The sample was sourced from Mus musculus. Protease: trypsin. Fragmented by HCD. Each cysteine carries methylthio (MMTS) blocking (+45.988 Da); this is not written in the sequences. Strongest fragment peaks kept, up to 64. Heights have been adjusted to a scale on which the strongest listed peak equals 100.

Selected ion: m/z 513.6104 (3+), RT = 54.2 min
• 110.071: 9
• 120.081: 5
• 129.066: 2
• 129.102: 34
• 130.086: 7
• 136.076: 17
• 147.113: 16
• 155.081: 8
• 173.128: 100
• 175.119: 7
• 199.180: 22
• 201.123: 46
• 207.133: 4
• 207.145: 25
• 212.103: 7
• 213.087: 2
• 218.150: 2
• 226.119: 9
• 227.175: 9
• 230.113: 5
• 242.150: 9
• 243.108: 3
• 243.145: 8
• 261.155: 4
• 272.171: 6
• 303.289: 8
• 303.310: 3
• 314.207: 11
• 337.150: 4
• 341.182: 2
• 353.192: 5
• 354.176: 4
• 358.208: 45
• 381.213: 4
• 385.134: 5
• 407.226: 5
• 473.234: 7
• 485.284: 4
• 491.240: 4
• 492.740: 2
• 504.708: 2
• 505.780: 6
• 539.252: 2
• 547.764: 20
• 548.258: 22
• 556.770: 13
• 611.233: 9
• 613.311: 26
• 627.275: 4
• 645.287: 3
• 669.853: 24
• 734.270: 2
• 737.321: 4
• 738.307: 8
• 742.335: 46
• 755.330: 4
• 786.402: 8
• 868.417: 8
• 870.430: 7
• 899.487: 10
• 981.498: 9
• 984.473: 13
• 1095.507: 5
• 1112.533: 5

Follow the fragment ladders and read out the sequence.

Neutral mass 1537.809 Da (precursor m/z 513.6104, 3+).

With water plus a proton (19.018) as the starting point, the y ladder from the C-terminus reads:
y1 147.113: +128.095 = K
y2 261.155: +114.042 = N
y3 358.208: +97.053 = P
y4 473.234: +115.026 = D
y6 645.287: +172.053 = a mass that would fit D + G
y7 742.335: +97.048 = P
y8 870.430: +128.095 = K
y9 984.473: +114.043 = N
y10 1112.533: +128.060 = Q
MH+ minus the last y ion: 426.28 = a stretch of undetermined residues

b ions in order from the N-terminus, measured from a proton (1.007):
b2 201.123: +200.116 = a mass that would fit L/I + S, or T + V
b3 314.207: +113.084 = L/I

Across the two ladders, b 314.207 to the complement of y 1112.533: 113.08 = L/I

These steps get as far as (200.116 Da)LLQNKP(172.053 Da)DPNK, leaving the gaps open. L stands for leucine or isoleucine, which have the same mass.

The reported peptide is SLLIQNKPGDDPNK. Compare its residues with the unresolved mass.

Gap 200.116 -> SL (200.116)
Gap 172.053 -> GD (172.048)
The whole peptide comes to 1537.810 Da, against 1537.809 measured.

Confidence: almost certain, 99%
Explained peaks: 129.102 y1-H2O; 130.086 y1-NH3; 147.113 y1; 155.081 PG internal; 173.128 a2; 199.180 LL-CO internal; 201.123 b2; 212.103 PN internal; 213.087 DP internal; 227.175 LL internal; 242.150 IQ internal; 243.108 QN internal; 243.145 y2-H2O; 261.155 y2; 314.207 b3; 341.182 y3-NH3; 358.208 y3; 385.134 PGDD internal; 473.234 y4; 492.740 y9^2; 547.764 y10-H2O^2; 548.258 y10-NH3^2; 556.770 y10^2; 613.311 y11^2; 627.275 y6-H2O; 645.287 y6; 669.853 y12^2; 742.335 y7; 870.430 y8; 984.473 y9; 1095.507 y10-NH3; 1112.533 y10